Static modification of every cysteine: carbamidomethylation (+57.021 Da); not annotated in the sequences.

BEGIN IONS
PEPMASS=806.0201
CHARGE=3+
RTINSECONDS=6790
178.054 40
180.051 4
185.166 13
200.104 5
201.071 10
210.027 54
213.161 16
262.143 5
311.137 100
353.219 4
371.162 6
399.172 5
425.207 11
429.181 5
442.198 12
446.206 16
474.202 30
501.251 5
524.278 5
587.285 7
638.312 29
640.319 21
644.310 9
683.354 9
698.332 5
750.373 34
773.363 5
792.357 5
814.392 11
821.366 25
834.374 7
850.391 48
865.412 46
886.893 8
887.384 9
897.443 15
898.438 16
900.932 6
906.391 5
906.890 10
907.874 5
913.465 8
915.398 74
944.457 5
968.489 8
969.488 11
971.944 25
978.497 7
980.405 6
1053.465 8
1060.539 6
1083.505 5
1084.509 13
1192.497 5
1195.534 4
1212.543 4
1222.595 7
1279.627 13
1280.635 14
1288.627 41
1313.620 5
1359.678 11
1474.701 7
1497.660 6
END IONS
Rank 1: [Gln->pyro-Glu]-QAQYLGMSCDGPFKPDHYRY, probability 99%
Molecular formula: C108H150N28O32S2 | Precursor error: -1.1 ppm | Matched intensity: 48% | Cleavages seen: 11 of 19 | Species: Homo sapiens | Stretches of unproven order: Q1-Q3, S8-D10, P12-F13, P15-D16, Y18-Y20
Fragment ions:
501.251 → y3 +YRY
638.312 → y4 +H
850.391 → y6 +PD
978.497 → y7 +K
1222.595 → y9 +PF
1279.627 → y10 +G
640.319 → y10++
821.366 → y13++ +SCD
886.893 → y14++ +M
915.398 → y15++ +G
971.944 → y16++ +L
1053.465 → y17++ +Y
311.137 → b3 +[Gln->pyro-Glu]-QAQ
474.202 → b4 +Y
587.285 → b5 +L
644.310 → b6 +G
906.391 → y15-H2O++
906.890 → y15-NH3++
446.206 → a4
200.104 → int. AQ
1280.635 → y10 13C

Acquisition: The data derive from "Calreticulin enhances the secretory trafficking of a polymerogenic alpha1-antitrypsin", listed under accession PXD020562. organism=Homo sapiens. Conditions of this sample: strain: Huh7.5; material: hepatoma cells; treatment: transfected with eYFP-ATZ; extract: GFP-Trap pull-down of eYFP-ATZ. Peptides were generated by digestion with trypsin. The peptide ions were fragmented by HCD.